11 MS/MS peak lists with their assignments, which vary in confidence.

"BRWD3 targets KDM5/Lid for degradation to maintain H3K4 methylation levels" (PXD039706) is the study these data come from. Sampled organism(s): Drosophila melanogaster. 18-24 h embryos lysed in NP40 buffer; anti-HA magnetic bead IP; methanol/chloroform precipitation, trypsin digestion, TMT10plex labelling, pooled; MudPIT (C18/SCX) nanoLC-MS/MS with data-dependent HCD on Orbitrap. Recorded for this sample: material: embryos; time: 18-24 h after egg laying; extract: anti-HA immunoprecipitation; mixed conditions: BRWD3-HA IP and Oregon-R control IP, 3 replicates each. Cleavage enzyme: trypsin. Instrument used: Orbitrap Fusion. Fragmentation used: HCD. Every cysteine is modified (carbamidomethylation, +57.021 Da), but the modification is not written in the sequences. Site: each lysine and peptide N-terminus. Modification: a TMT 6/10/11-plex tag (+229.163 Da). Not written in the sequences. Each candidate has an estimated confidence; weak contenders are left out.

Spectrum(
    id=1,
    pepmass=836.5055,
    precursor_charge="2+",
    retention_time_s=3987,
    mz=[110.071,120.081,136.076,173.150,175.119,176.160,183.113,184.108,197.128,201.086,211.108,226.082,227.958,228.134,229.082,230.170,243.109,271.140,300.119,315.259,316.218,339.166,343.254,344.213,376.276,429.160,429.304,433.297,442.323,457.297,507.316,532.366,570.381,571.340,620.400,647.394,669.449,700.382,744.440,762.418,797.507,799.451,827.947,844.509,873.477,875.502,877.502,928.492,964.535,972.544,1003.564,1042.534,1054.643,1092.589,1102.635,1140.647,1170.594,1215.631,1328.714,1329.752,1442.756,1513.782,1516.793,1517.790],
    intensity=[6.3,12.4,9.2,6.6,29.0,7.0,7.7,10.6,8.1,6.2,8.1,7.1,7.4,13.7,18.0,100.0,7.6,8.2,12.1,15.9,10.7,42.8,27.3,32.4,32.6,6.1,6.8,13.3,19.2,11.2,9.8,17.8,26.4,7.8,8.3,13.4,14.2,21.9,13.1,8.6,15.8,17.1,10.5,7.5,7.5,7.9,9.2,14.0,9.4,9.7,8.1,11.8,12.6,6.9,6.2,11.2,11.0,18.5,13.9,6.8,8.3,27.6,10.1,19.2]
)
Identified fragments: 376.276 is y1 | 433.297 is y2 | 532.366 is y3 | 647.394 is y4 | 762.418 is y5 | 875.502 is y6 | 1003.564 is y7 | 1102.635 is y8 | 1329.752 is y10 | 343.254 is b1 | 442.323 is b2 | 570.381 is b3 | 669.449 is b4 | 797.507 is b5 | 1140.647 is b8 | 315.259 is a1 | 230.170 is tag ion
Shortlist:
#1 IVQVQIDDVGK [firm, 99%]

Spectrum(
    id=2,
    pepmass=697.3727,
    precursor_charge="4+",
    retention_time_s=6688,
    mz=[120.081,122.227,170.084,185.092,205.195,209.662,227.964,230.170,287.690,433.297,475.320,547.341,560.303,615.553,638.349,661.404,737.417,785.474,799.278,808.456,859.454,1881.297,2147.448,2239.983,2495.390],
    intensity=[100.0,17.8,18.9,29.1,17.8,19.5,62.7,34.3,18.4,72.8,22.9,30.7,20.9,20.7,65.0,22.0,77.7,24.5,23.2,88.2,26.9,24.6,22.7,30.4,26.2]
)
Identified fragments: 433.297 is y2 | 547.341 is y3 | 638.349 is b4 | 737.417 is b5 | 808.456 is b6 | 120.081 is F immonium | 230.170 is tag ion
Shortlist:
#1 GFGFVAFETTEAAEAAVQALNGK [tentative, 60%]

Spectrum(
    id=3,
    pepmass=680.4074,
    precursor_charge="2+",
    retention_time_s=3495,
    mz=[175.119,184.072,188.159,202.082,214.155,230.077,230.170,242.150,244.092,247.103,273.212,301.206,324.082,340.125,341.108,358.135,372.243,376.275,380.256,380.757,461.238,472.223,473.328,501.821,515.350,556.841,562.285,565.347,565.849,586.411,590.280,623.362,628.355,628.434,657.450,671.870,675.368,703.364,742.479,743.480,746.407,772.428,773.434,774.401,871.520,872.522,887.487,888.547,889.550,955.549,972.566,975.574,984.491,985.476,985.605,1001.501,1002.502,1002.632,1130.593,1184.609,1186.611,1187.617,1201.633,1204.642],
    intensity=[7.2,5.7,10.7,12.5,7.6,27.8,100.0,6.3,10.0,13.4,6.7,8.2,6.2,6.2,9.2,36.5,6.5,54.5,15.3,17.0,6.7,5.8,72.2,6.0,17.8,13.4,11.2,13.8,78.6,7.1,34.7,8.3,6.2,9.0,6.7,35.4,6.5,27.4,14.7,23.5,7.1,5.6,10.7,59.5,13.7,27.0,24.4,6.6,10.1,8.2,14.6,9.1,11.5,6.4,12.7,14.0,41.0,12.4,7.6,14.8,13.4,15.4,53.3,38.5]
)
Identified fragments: 376.275 is y1 | 473.328 is y2 | 586.411 is y3 | 657.450 is y4 | 301.206 is b1 | 461.238 is b2 | 590.280 is b3 | 703.364 is b4 | 774.401 is b5 | 887.487 is b6 | 273.212 is a1 | 562.285 is a3 | 675.368 is a4 | 746.407 is a5 | 230.170 is tag ion
Shortlist:
#1 ACEIAIPK [firm, 99%]

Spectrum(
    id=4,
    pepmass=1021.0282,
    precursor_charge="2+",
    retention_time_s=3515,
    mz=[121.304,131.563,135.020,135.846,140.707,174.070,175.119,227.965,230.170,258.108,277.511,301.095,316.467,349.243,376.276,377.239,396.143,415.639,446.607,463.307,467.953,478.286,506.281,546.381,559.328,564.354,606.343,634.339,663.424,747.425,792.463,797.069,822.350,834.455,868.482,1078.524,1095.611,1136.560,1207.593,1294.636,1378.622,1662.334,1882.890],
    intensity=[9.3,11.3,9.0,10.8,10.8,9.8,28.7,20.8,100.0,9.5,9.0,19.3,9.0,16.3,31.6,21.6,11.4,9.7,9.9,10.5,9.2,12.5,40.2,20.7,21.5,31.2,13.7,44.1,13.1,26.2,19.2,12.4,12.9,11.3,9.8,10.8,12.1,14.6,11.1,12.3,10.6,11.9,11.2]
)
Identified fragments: 376.276 is y1 | 463.307 is y2 | 564.354 is y3 | 663.424 is y4 | 792.463 is y5 | 1136.560 is y8 | 1207.593 is y9 | 1294.636 is y10 | 377.239 is b1 | 506.281 is b2 | 634.339 is b3 | 747.425 is b4 | 834.455 is b5 | 1378.622 is b10 | 349.243 is a1 | 478.286 is a2 | 606.343 is a3 | 258.108 is internal-EQ | 230.170 is tag ion
Shortlist:
#1 FEQISADNDEVTSK [firm, 99%]

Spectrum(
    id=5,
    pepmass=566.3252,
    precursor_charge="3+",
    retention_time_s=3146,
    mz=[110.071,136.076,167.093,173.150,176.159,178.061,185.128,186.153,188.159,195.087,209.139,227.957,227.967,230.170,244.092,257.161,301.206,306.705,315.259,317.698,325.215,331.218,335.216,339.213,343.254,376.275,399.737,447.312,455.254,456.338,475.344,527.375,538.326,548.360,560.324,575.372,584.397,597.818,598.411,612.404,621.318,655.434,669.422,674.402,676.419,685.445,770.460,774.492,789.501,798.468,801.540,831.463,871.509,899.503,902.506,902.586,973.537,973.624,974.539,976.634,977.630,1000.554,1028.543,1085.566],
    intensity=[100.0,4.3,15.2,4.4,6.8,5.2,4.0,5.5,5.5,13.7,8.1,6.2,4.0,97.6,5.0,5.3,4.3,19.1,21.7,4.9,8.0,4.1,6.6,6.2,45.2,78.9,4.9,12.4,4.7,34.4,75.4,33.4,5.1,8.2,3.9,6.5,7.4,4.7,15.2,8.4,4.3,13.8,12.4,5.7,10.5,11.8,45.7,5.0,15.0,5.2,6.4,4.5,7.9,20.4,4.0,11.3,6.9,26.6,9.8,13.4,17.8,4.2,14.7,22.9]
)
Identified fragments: 376.275 is y1 | 475.344 is y2 | 612.404 is y3 | 306.705 is y3++ | 669.422 is y4 | 335.216 is y4++ | 798.468 is y5 | 399.737 is y5++ | 621.318 is y10++ | 343.254 is b1 | 456.338 is b2 | 527.375 is b3 | 598.411 is b4 | 655.434 is b5 | 770.460 is b6 | 899.503 is b7 | 1028.543 is b8 | 1085.566 is b9 | 455.254 is y6-H2O++ | 315.259 is a1 | 871.509 is a7 | 1000.554 is a8 | 560.324 is parent-H2O+++ | 167.093 is internal-GH-CO | 185.128 is internal-LA | 195.087 is internal-GH | 244.092 is internal-AGD | 110.071 is H immonium | 230.170 is tag ion
Shortlist:
#1 LLAAGDEEGHVK [firm, 99%]

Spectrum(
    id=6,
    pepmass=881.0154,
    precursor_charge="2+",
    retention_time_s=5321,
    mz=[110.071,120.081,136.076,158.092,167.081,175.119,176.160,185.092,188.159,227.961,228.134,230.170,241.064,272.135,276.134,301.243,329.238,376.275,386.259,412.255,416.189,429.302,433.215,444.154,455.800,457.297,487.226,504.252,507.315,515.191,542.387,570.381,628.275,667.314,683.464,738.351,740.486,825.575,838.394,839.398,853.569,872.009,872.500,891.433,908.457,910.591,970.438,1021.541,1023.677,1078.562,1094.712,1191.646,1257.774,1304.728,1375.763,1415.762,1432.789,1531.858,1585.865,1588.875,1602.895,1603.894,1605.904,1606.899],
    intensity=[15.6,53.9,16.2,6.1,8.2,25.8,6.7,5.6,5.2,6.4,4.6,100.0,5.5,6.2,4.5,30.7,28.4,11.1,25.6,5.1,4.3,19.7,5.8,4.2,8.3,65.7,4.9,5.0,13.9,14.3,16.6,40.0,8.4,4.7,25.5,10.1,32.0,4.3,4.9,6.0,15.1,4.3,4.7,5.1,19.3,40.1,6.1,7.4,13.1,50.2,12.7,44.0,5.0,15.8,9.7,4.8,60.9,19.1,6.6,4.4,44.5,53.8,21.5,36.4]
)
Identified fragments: 175.119 is y1 | 433.215 is y4 | 504.252 is y5 | 667.314 is y6 | 738.351 is y7 | 908.457 is y9 | 1021.541 is y10 | 1078.562 is y11 | 1191.646 is y12 | 1304.728 is y13 | 1375.763 is y14 | 1432.789 is y15 | 329.238 is b1 | 386.259 is b2 | 457.297 is b3 | 570.381 is b4 | 683.464 is b5 | 740.486 is b6 | 853.569 is b7 | 910.591 is b8 | 1023.677 is b9 | 1094.712 is b10 | 1257.774 is b11 | 158.092 is y1-NH3 | 272.135 is y2-NH3 | 416.189 is y4-NH3 | 487.226 is y5-NH3 | 891.433 is y9-NH3 | 1415.762 is y15-NH3 | 301.243 is a1 | 429.302 is a3 | 542.387 is a4 | 825.575 is a7 | 872.009 is parent-H2O++ | 872.500 is parent-NH3++ | 228.134 is internal-GLG | 136.076 is Y immonium | 230.170 is tag ion
Shortlist:
#1 VGAILGLGIAYAGSNR [firm, 99%]

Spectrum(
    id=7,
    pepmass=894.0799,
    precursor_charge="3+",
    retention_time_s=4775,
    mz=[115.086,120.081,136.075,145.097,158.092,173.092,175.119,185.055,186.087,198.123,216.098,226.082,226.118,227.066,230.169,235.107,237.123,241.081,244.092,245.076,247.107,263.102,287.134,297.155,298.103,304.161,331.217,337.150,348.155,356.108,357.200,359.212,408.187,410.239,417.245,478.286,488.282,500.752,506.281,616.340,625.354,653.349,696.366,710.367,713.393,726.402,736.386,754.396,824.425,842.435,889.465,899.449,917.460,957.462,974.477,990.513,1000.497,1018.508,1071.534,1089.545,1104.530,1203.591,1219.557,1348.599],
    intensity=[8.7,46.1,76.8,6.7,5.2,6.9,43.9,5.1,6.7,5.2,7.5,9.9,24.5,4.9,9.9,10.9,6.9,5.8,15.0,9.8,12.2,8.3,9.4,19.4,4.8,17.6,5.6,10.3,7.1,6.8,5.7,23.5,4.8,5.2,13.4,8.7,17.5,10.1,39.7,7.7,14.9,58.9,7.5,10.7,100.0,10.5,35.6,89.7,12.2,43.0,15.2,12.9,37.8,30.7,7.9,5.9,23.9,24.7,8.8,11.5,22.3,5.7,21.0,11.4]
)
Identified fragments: 175.119 is y1 | 304.161 is y2 | 417.245 is y3 | 488.282 is y4 | 616.340 is y5 | 713.393 is y6 | 357.200 is y6++ | 842.435 is y7 | 957.462 is y8 | 1104.530 is y9 | 1219.557 is y10 | 1348.599 is y11 | 359.212 is b1 | 506.281 is b2 | 653.349 is b3 | 754.396 is b4 | 917.460 is b5 | 1018.508 is b6 | 1089.545 is b7 | 1203.591 is b8 | 158.092 is y1-NH3 | 287.134 is y2-NH3 | 696.366 is y6-NH3 | 824.425 is y7-H2O | 736.386 is b4-H2O | 899.449 is b5-H2O | 1000.497 is b6-H2O | 1071.534 is b7-H2O | 331.217 is a1 | 478.286 is a2 | 625.354 is a3 | 726.402 is a4 | 889.465 is a5 | 990.513 is a6 | 145.097 is internal-TA-CO | 173.092 is internal-TA | 186.087 is internal-AN | 198.123 is internal-PQ-CO | 216.098 is internal-NE-CO | 226.082 is internal-NE-H2O | 226.118 is internal-PQ | 227.066 is internal-ED-H2O | 235.107 is internal-DF-CO | 244.092 is internal-NE | 245.076 is internal-ED | 263.102 is internal-DF | 297.155 is internal-PQA | 410.239 is internal-PQAL | 120.081 is F immonium | 136.075 is Y immonium | 230.169 is tag ion
Shortlist:
#1 EFFTYTANEEDFDEPQALER [firm, 99%]

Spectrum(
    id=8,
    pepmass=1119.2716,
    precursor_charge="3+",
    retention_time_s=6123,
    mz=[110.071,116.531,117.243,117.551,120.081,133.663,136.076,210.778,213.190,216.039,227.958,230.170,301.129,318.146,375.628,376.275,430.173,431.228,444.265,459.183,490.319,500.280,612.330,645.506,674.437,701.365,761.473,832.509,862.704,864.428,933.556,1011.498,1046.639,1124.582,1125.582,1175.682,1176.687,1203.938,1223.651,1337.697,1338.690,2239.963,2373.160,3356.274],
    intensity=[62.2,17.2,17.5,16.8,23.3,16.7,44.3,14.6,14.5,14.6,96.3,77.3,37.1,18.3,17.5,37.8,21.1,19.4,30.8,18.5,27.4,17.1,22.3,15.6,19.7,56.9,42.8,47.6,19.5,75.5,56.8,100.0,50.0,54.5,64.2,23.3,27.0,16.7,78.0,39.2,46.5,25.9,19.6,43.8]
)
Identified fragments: 376.275 is y1 | 490.319 is y2 | 674.437 is y4 | 761.473 is y5 | 832.509 is y6 | 933.556 is y7 | 1046.639 is y8 | 1175.682 is y9 | 444.265 is b2 | 701.365 is b4 | 864.428 is b5 | 1011.498 is b6 | 1124.582 is b7 | 1223.651 is b8 | 1337.697 is b9 | 301.129 is internal-YH | 318.146 is internal-PYG | 430.173 is internal-YHE | 431.228 is internal-PYGL | 110.071 is H immonium | 120.081 is F immonium | 136.076 is Y immonium | 230.170 is tag ion | 1125.582 is b7 13C | 1176.687 is y9 13C | 1338.690 is b9 13C
Shortlist:
#1 VDQEYFLVNPYGLLYHEITASALNK [firm, 99%]

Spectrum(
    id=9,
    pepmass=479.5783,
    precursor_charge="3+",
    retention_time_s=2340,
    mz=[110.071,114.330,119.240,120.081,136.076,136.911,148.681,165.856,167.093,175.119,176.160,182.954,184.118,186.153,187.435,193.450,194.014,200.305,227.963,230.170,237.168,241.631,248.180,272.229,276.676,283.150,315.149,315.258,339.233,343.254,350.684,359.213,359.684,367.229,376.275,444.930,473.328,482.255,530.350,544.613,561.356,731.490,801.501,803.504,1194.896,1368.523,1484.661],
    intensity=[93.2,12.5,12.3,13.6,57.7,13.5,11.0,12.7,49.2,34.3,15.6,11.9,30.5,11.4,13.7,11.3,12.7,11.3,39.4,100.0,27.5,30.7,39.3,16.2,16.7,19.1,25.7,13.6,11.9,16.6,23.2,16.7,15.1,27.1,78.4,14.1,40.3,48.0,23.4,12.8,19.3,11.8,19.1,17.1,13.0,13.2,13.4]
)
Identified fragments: 376.275 is y1 | 473.328 is y2 | 237.168 is y2++ | 530.350 is y3 | 367.229 is b1 | 184.118 is b1++ | 482.255 is b2 | 241.631 is b2++ | 315.149 is b3++ | 339.233 is a1 | 110.071 is H immonium | 136.076 is Y immonium | 230.170 is tag ion
Shortlist:
#1 HDM[Oxidation]YDGPK [firm, 98%]

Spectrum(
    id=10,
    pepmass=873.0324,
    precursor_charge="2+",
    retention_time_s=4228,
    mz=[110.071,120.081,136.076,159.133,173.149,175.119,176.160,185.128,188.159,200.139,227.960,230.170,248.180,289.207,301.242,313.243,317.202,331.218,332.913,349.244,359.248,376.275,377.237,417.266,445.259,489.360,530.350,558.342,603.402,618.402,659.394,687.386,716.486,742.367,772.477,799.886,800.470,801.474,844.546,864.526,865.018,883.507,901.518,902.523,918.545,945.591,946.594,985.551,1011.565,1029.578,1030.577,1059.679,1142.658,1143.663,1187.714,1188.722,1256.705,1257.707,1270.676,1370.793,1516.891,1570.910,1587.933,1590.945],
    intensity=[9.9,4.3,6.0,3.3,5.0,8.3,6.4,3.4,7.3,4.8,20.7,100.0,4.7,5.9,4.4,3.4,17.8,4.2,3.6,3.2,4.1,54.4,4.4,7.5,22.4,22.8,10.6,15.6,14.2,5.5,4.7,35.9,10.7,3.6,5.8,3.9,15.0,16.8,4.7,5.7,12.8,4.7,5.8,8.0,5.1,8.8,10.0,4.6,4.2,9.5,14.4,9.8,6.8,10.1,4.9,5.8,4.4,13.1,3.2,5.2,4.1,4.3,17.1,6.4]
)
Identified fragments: 376.275 is y1 | 489.360 is y2 | 603.402 is y3 | 716.486 is y4 | 844.546 is y5 | 945.591 is y6 | 1187.714 is y8 | 317.202 is b1 | 445.259 is b2 | 558.342 is b3 | 687.386 is b4 | 800.470 is b5 | 901.518 is b6 | 1029.578 is b7 | 1142.658 is b8 | 1256.705 is b9 | 359.248 is y1-NH3 | 883.507 is b6-H2O | 1011.565 is b7-H2O | 289.207 is a1 | 417.266 is a2 | 530.350 is a3 | 659.394 is a4 | 772.477 is a5 | 864.526 is parent-NH3++ | 230.170 is tag ion | 946.594 is y6 13C | 1188.722 is y8 13C
Shortlist:
#1 SQLEITQLNIK [firm, 99%]

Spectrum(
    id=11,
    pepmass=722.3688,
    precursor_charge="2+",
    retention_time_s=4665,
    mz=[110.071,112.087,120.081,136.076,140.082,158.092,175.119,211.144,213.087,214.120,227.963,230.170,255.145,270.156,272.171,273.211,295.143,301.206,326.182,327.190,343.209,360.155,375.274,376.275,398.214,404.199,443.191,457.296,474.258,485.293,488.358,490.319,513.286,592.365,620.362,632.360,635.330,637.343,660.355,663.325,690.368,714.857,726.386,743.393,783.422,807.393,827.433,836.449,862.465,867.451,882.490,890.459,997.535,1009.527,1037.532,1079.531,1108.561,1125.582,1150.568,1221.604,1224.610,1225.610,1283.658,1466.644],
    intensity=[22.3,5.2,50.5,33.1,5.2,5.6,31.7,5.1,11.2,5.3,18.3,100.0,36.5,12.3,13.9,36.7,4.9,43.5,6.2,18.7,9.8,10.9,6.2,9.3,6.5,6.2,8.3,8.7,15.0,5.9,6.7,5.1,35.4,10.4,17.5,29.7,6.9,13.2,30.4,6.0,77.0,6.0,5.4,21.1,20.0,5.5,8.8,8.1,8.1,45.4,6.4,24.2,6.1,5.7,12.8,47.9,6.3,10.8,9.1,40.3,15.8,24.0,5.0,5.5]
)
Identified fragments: 175.119 is y1 | 272.171 is y2 | 343.209 is y3 | 637.343 is y5 | 301.206 is b1 | 513.286 is b3 | 660.355 is b4 | 807.393 is b5 | 158.092 is y1-NH3 | 255.145 is y2-NH3 | 326.182 is y3-NH3 | 867.451 is y7-CH4SO | 1079.531 is y9-CH4SO | 743.393 is b5-CH4SO | 890.459 is b6-CH4SO | 1037.532 is b7-CH4SO | 1108.561 is b8-CH4SO | 273.211 is a1 | 485.293 is a3 | 632.360 is a4 | 690.368 is parent-CH4SO++ | 360.155 is internal-PDF | 112.087 is R-NH3 immonium | 120.081 is F immonium | 230.170 is tag ion
Shortlist:
#1 APDFM[Oxidation]FFAPR [firm, 99%]